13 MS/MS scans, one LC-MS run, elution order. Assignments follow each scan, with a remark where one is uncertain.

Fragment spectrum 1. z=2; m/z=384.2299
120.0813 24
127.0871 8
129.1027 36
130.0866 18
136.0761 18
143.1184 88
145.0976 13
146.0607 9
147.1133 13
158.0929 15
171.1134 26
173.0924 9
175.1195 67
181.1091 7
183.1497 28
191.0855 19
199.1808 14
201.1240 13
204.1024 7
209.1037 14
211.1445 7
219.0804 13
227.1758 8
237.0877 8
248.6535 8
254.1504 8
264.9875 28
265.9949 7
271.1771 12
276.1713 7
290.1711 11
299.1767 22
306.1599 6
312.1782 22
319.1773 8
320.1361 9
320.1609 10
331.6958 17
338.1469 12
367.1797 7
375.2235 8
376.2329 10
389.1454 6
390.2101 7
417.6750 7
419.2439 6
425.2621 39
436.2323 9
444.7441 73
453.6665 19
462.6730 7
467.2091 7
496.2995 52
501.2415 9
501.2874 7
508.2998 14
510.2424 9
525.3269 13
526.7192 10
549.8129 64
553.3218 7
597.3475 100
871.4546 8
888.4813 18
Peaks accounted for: y1 +R (175.1195) | y2 +H (312.1782) | y3 +L (425.2621) | y4 +A (496.2995) | y4²⁺ (248.6535) | y5 +T (597.3475) | y5²⁺ (299.1767) | b2 +GL (171.1134) | y1-NH3 (158.0929) | y5-H2O²⁺ (290.1711) | b3-H2O (254.1504) | a2 (143.1184) | parent-H2O²⁺ (375.2235)
Proposed sequence: GLTALHR
Confidence: more likely than not
Alternatives: none

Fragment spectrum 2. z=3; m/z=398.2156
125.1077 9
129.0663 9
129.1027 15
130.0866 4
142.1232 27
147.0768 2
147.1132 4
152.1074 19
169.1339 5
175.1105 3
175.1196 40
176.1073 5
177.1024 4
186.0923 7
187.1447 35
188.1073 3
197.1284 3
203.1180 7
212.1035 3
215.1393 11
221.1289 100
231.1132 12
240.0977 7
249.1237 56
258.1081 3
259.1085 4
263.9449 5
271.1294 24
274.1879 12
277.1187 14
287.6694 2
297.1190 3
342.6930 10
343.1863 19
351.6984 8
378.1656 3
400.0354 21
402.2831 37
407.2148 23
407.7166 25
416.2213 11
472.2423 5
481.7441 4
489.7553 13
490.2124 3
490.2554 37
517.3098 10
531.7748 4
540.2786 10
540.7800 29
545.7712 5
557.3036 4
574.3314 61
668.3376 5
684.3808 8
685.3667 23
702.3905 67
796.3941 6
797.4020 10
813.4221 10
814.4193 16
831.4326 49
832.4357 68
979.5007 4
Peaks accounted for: y1 +R (175.1196) | y2 +V (274.1879) | y3 +K (402.2831) | y4 +D (517.3098) | y5 +G (574.3314) | y5²⁺ (287.6694) | y6 +Q (702.3905) | y6²⁺ (351.6984) | y7 +E (831.4326) | y7²⁺ (416.2213) | y8²⁺ +F (489.7553) | y9²⁺ +T (540.2786) | b2 +LT (215.1393) | y5-NH3 (557.3036) | y6-H2O (684.3808) | y6-NH3 (685.3667) | y6-H2O²⁺ (342.6930) | y6-NH3²⁺ (343.1863) | y7-H2O (813.4221) | y7-H2O²⁺ (407.2148) | b2-H2O (197.1284) | a2 (187.1447) | internal TF-CO (221.1289) | internal TF-H2O (231.1132) | internal EQ-H2O (240.0977) | internal TF (249.1237) | internal EQ (258.1081) | internal FE-H2O (259.1085) | internal FE (277.1187) | internal TFE (378.1656)
Proposed sequence: LTFEQGDKVR
Confidence: almost certain
Alternatives: none
Share of listed intensity explained: 62% | Bonds covered: 9 of 9 | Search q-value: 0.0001 | Protein: Ferroxidase-like protein (FOX1, Q8LL91) | Position in protein: 708-717 | Protein's organism: Chlamydomonas reinhardtii

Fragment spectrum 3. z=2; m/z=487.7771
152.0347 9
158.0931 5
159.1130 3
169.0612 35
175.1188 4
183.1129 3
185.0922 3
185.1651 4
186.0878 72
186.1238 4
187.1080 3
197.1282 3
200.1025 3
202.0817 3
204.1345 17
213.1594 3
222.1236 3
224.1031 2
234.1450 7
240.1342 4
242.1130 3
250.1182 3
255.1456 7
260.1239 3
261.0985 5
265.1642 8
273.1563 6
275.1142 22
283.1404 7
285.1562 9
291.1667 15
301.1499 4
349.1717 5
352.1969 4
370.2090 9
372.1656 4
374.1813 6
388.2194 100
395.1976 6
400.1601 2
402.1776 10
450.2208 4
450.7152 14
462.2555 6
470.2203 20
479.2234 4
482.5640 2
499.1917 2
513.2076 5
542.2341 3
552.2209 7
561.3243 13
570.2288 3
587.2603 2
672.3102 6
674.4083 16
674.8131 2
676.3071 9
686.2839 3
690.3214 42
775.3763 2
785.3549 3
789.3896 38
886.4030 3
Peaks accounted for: y2 +SK (234.1450) | y3 +D (349.1717) | y4 +I (462.2555) | y5 +V (561.3243) | y6 +I (674.4083) | b3 +GGS (202.0817) | b4 +V (301.1499) | b4-H2O (283.1404) | a4 (273.1563)
Proposed sequence: GGSVIVIDSK
Confidence: more likely than not
Alternatives: none

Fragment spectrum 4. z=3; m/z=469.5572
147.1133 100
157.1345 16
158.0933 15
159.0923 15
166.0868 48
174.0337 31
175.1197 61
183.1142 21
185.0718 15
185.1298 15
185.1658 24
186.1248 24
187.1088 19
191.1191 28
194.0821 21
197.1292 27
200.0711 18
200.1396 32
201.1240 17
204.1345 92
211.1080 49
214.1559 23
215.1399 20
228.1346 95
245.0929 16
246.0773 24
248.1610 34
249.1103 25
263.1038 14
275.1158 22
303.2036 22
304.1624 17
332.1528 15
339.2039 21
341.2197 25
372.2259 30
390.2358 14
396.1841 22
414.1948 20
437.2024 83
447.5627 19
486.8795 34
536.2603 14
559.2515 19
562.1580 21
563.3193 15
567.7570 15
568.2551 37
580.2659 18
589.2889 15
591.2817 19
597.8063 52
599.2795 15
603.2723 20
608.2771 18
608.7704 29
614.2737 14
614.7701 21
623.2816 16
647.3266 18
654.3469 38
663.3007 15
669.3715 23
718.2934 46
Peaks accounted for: none
Proposed sequence: unknown

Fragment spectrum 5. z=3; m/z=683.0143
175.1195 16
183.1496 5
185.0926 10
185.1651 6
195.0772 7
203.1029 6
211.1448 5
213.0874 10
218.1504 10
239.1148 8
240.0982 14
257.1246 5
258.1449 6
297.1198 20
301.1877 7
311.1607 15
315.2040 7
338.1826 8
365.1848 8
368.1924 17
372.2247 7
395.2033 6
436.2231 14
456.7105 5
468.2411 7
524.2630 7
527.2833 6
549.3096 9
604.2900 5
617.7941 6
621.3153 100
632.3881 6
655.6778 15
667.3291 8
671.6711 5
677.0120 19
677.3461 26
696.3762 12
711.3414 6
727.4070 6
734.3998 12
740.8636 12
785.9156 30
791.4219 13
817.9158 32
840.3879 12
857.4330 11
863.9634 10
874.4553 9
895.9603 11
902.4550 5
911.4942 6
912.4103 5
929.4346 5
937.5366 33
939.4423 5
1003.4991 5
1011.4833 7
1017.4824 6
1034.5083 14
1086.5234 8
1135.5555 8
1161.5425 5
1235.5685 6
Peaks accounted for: y2 +AK (218.1504) | y3 +M[Oxidation] (365.1848) | y4 +A (436.2231) | y5 +I (549.3096) | y6 +F (696.3762) | y14²⁺ (817.9158) | y16²⁺ +GV (895.9603) | b2 +QQ (257.1246) | y3-CH4SO (301.1877) | y4-CH4SO (372.2247) | y14-CH4SO²⁺ (785.9156) | y16-CH4SO²⁺ (863.9634) | b2-H2O (239.1148) | b2-NH3 (240.0982) | b3-NH3 (297.1198) | b4-H2O (395.2033) | b11-NH3 (1235.5685) | b11-H2O²⁺ (617.7941) | b12-H2O²⁺ (667.3291) | b13-H2O²⁺ (740.8636) | parent-H2O³⁺ (677.0120) | parent-NH3³⁺ (677.3461) | internal PDRVNE (711.3414)
Proposed sequence: QQGVPDRVNEEVFIAM[Oxidation]AK
Confidence: highly likely
Alternatives: none
Share of listed intensity explained: 39% | Bonds covered: 7 of 17 | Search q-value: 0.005 | Protein: Phytoene dehydrogenase (PDS, Q6J213) | Position in protein: 230-247 | Protein's organism: Chlamydomonas reinhardtii

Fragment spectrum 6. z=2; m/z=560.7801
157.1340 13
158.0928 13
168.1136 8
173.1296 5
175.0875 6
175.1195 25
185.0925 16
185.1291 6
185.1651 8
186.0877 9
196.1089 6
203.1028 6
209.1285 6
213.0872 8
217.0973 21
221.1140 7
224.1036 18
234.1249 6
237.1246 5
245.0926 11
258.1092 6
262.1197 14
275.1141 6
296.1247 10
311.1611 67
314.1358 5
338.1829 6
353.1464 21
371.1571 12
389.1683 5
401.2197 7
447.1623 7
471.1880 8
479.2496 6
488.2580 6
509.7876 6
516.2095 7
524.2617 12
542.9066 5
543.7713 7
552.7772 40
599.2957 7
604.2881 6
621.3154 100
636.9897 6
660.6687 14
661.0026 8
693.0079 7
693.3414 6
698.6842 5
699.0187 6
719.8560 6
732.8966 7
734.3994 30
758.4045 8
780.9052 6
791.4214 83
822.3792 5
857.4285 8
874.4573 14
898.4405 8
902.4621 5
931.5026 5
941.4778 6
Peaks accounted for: none
Proposed sequence: not identified

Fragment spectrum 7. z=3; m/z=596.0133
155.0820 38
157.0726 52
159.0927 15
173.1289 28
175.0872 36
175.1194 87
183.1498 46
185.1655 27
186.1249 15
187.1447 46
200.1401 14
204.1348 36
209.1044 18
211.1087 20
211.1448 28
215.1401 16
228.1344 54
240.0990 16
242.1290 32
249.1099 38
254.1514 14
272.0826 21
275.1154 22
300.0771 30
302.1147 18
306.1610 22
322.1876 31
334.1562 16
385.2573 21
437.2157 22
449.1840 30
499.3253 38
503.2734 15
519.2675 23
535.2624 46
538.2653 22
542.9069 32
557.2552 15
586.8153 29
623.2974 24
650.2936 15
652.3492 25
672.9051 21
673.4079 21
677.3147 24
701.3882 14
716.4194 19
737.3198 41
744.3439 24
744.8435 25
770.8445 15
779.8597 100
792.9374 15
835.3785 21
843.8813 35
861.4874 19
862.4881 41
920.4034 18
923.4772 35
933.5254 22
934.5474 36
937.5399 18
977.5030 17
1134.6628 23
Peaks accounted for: y3²⁺ +VVK (173.1289) | y5 +PG (499.3253) | y9 (934.5474) | y11 +TV (1134.6628) | y13²⁺ +PI (672.9051) | y14²⁺ +S (716.4194) | b3 +VGP (254.1514) | y13²⁺+i (673.4079)
Proposed sequence: VGPTSPITVNALHPGVVK
Confidence: more likely than not
Alternatives: none

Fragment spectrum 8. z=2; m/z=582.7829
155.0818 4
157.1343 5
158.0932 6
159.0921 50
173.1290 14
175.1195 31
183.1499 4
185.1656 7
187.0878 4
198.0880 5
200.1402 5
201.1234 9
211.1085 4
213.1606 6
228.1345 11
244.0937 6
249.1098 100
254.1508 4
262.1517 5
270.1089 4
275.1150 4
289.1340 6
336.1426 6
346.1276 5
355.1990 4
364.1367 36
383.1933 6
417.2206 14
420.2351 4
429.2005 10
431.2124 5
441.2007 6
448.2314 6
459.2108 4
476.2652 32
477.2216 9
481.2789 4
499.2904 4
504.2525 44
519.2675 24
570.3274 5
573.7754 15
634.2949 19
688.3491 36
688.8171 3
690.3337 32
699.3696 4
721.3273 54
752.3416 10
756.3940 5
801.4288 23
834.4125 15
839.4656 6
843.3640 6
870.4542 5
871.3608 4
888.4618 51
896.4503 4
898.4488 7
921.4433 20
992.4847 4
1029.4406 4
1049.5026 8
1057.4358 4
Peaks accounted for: none
Proposed sequence: not identified
Part of the spectrum fits: VQASLAEGASLSDAWSR (3+, m/z 583.29): y1 (175.1195) | b2 (228.1345) | y2 (262.1517) | y3 (448.2314) | b5 (499.2904) | y4 (519.2675) | b6 (570.3274) | y5 (634.2949) | b7 (699.3696) | y6 (721.3273) | b8 (756.3940) | y7 (834.4125) | y8 (921.4433) | y9 (992.4847) | y10 (1049.5026)

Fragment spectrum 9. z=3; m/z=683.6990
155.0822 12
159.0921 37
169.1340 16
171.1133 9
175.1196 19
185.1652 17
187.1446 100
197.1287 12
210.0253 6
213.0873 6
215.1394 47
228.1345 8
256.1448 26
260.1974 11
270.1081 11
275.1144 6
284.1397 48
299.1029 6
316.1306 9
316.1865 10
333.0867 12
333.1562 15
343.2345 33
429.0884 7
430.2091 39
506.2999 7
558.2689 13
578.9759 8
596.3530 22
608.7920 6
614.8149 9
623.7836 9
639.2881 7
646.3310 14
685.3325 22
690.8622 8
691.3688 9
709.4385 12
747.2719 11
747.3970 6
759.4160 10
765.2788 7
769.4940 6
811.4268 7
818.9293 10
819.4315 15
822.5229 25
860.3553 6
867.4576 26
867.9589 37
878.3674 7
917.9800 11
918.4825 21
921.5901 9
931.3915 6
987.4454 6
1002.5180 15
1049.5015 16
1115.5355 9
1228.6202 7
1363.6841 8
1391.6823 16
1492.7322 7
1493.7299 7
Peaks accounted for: y3 +PVK (343.2345) | y4 +Y (506.2999) | y13²⁺ (818.9293) | y14²⁺ +P (867.4576) | y15²⁺ +T (917.9800) | b2 +TL (215.1394) | b3 +T (316.1865) | b2-H2O (197.1287) | a2 (187.1446) | y13²⁺+i (819.4315) | y14²⁺+i (867.9589) | y15²⁺+i (918.4825)
Proposed sequence: TLTPSQFC[Carbamidomethyl]RPLEIYPVK
Confidence: more likely than not
Alternatives: none

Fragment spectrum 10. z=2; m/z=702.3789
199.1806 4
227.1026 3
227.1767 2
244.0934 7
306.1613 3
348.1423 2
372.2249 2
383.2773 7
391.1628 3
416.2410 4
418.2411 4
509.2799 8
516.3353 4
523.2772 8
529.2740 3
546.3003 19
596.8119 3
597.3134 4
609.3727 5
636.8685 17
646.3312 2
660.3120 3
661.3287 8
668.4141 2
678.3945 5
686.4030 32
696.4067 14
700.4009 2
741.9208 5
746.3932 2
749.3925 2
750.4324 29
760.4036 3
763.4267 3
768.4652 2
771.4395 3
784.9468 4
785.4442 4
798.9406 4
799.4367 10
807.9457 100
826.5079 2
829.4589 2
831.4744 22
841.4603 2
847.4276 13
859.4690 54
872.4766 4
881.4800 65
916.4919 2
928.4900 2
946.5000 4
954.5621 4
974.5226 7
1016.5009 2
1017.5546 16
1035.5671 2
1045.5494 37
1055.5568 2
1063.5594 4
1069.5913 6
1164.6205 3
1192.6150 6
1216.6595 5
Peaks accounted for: none
Proposed sequence: no peptide assigned

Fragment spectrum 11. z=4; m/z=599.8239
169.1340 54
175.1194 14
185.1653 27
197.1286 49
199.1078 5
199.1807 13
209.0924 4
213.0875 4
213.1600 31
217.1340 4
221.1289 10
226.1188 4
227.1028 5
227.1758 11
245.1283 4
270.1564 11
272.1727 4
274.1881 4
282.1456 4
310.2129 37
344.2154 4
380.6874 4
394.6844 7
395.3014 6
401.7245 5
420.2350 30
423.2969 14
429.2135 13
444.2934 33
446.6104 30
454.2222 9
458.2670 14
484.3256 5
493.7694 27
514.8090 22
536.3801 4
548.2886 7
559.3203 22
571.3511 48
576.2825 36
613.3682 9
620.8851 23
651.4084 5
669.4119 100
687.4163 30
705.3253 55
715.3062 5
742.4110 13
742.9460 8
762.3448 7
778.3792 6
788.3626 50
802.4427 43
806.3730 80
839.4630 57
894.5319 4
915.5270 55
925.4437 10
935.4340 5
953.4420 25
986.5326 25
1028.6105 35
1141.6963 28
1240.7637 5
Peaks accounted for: none
Proposed sequence: none found
Part of the spectrum fits: LVFPEEVLPR (2+, m/z 599.84): y1 (175.1194) | b2 (213.1600) | y2 (272.1727) | y4 (484.3256) | y5 (613.3682) | y6 (742.4110) | y7 (839.4630) | y8 (986.5326)

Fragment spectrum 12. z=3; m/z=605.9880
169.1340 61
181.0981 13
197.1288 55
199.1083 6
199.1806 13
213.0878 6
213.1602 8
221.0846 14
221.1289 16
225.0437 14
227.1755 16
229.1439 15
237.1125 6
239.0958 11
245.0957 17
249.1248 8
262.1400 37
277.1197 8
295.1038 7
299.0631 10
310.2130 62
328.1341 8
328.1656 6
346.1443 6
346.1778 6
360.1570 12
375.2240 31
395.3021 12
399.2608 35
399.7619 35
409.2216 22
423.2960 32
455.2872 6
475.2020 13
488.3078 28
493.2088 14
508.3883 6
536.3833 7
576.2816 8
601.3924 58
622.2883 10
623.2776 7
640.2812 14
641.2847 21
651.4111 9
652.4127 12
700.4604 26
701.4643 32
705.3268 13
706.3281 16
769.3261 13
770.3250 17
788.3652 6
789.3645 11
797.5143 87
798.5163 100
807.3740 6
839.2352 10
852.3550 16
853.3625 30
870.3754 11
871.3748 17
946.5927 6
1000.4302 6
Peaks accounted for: y6 (701.4643) | y7 +P (798.5163) | y7²⁺ (399.7619) | b2 +LI (227.1755) | b10-H2O (1000.4302) | a2 (199.1806)
Proposed sequence: LIAASC[Carbamidomethyl]QGC[Carbamidomethyl]GPKIIAEK
Confidence: about even
Alternatives: none

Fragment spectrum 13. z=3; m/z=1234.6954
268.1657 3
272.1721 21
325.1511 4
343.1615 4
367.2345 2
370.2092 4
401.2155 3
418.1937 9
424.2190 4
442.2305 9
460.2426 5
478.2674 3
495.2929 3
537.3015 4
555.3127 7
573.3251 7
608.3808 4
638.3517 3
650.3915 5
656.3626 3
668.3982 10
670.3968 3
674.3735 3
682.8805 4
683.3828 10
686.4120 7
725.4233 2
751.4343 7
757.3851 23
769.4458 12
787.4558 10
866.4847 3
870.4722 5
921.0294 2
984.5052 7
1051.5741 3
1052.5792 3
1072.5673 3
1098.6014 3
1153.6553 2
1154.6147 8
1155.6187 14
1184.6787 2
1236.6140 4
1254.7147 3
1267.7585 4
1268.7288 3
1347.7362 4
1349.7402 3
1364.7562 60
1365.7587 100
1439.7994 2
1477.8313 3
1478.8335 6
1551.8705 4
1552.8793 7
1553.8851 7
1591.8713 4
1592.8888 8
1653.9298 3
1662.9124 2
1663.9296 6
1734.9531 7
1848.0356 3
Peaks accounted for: y2 +PR (272.1721) | y3 +E (401.2155) | y7 (757.3851) | y8 +L (870.4722) | y9 +N (984.5052) | y11 +GL (1154.6147) | y13 +PI (1364.7562) | y13²⁺ (682.8805) | y14 +I (1477.8313) | y15 +N (1591.8713) | y16 +A (1662.9124) | b5 (460.2426) | b6 +L (573.3251) | b7 +L (686.4120) | b8 +T (787.4558) | y13-NH3 (1347.7362) | y13-NH3²⁺ (674.3735) | b4-H2O (343.1615) | b5-H2O (442.2305) | b6-H2O (555.3127) | b7-H2O (668.3982) | b8-H2O (769.4458) | b9-H2O (866.4847) | internal PIG (268.1657) | internal PVGL (367.2345) | internal IAAN (370.2092) | internal PIGLN (495.2929) | internal PIGLNL (608.3808)
Proposed sequence: TGTTVLLTPVGLIGGSTTSVIAANIPIGLNLPTSAEPR
Confidence: highly likely
Alternatives: none
Share of listed intensity explained: 48% | Bonds covered: 14 of 37 | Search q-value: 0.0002 | Protein: FAS1 domain-containing protein (CHLRE_12g492600v5, A8JDR9) | Position in protein: 271-308 | Protein's organism: Chlamydomonas reinhardtii

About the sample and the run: Taxonomy: Chlamydomonas reinhardtii. Peptides were produced with trypsin as the protease. Spectra from Orbitrap Exploris 480.